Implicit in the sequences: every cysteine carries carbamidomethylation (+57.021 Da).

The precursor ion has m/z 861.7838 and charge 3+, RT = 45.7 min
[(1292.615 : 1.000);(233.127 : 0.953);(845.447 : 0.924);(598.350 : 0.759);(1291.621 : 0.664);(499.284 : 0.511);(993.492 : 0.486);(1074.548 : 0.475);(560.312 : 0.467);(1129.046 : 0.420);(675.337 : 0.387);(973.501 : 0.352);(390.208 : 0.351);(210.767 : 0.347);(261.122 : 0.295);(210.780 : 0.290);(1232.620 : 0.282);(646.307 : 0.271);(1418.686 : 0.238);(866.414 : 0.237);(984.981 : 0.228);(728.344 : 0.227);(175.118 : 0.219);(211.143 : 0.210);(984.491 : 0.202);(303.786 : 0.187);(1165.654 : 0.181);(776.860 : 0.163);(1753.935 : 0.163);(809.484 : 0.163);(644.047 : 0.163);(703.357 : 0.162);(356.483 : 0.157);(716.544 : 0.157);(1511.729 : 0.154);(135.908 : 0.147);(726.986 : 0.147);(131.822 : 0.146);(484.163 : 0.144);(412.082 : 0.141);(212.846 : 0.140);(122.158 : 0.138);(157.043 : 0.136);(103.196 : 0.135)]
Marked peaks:
m/z 845.447: y8
m/z 598.350: b6
m/z 499.284: b5
m/z 993.492: y20(2+)
m/z 1074.548: y10
m/z 560.312: y5
m/z 675.337: y6
m/z 973.501: y9
m/z 390.208: y3
m/z 1232.620: y12
m/z 1418.686: y14
m/z 984.981: y20-17(2+)
m/z 175.118: y1
m/z 211.143: PL internal
m/z 984.491: y20-18(2+)
m/z 1165.654: b12
Best hit: VDKGVVPLAGTQGEGTTQGLDGLSQR
Estimated probability: 90%
PTMs: none
Formula: C108H183N33O40
Error: -0.2 ppm
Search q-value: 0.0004

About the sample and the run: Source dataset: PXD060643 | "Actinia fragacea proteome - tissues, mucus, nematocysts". Sampled organism(s): Actinia fragacea. Sample conditions: extract: SDT buffer protein extract, trypsin digest. The peptides result from digestion with trypsin. Instrument for these spectra: Q Exactive HF.